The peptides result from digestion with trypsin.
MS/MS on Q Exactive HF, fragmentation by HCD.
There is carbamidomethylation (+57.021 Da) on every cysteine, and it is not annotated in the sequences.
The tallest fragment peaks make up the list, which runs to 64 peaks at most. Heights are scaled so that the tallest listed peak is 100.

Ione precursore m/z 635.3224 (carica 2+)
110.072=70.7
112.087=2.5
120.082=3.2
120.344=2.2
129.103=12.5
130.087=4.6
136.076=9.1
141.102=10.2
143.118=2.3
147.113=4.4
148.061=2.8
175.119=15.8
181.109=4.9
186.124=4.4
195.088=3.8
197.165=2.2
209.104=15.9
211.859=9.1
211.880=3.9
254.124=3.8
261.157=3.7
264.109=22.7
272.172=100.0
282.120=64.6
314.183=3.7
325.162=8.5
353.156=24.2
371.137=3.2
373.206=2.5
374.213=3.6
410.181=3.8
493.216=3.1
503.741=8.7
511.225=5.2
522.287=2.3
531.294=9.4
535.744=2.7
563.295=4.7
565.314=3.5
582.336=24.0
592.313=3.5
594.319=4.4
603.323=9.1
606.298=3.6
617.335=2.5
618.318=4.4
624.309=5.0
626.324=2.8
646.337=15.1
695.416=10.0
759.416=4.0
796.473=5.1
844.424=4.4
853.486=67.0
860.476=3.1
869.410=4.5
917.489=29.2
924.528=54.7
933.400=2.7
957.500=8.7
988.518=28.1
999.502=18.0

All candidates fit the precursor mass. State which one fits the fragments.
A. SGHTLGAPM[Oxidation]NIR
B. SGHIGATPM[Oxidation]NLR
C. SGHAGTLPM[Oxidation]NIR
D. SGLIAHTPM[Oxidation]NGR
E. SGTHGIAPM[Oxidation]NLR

Option C. Number of matched b and y ions: 6 for A, 6 for B, 12 for C, 3 for D and 4 for E.

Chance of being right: 0.99
Matched peaks: [(110.072, "Imm-H"), (112.087, "Imm-R-NH3"), (175.119, "y1"), (254.124, "a3"), (264.109, "b3-H2O"), (282.120, "b3"), (325.162, "a4"), (353.156, "b4"), (410.181, "b5"), (493.216, "b6-H2O"), (511.225, "b6"), (531.294, "y10-CH4SO 2+"), (563.295, "y10 2+"), (582.336, "y5-CH4SO"), (603.323, "precursor-CH4SO 2+"), (606.298, "b7-H2O"), (624.309, "b7"), (626.324, "precursor-H2O 2+"), (646.337, "y5"), (695.416, "y6-CH4SO"), (759.416, "y6"), (796.473, "y7-CH4SO"), (853.486, "y8-CH4SO"), (860.476, "y7"), (917.489, "y8"), (924.528, "y9-CH4SO"), (988.518, "y9")]